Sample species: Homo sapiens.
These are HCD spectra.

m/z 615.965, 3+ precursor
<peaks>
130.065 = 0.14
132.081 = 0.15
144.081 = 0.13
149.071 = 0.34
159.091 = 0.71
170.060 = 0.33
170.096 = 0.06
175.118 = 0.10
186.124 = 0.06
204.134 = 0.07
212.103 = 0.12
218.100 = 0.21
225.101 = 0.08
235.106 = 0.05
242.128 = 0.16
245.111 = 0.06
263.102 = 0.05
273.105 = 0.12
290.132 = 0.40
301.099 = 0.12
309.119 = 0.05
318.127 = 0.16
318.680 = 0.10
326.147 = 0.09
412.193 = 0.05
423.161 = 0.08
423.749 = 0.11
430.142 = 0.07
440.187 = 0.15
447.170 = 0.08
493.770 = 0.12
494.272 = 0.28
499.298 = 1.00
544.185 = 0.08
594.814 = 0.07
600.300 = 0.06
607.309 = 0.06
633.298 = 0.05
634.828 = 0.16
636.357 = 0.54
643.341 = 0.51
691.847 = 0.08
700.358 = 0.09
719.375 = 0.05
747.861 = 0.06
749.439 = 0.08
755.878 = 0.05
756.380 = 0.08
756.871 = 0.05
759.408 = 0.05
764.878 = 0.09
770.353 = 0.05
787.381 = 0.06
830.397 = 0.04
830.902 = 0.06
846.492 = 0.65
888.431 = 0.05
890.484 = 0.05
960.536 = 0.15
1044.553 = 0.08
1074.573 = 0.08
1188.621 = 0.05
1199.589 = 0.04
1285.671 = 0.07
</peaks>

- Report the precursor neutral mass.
  Neutral mass: 1844.873 Da; formula: (m/z − 1.00728) × 3.

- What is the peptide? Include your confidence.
  WMENPNNNPIHPNLR
P(correct): 0.99

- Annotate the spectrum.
  175.118 = y1 | 499.298 = y4 | 636.357 = y5 | 318.680 = y5^2 | 749.439 = y6 | 846.492 = y7 | 423.749 = y7^2 | 960.536 = y8 | 1074.573 = y9 | 1188.621 = y10 | 594.814 = y10^2 | 1285.671 = y11 | 643.341 = y11^2 | 700.358 = y12^2 | 764.878 = y13^2 | 830.397 = y14^2 | 318.127 = b2 | 447.170 = b3 | 634.828 = y11-NH3^2 | 691.847 = y12-NH3^2 | 755.878 = y13-H2O^2 | 544.185 = b4-NH3 | 290.132 = a2 | 212.103 = int NP | 326.147 = int NPN | 440.187 = int NPNN | 159.091 = imm. W | 756.380 = y13-H2O^2 iso1 | 830.902 = y14^2 iso1

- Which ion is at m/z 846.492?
  m/z 846.492: y7, the last 7 residues (PIHPNLR), charge 1+.

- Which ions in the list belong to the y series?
  y1, y4, y5, y6, y7, y8, y9, y10, y11, y12, y13 and y14.

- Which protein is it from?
  Aminopeptidase N (ANPEP, P15144), residues 779 to 793.

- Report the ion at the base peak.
  The peak at m/z 499.298 comes from y4, that is, the last 4 residues (PNLR), charge 1+.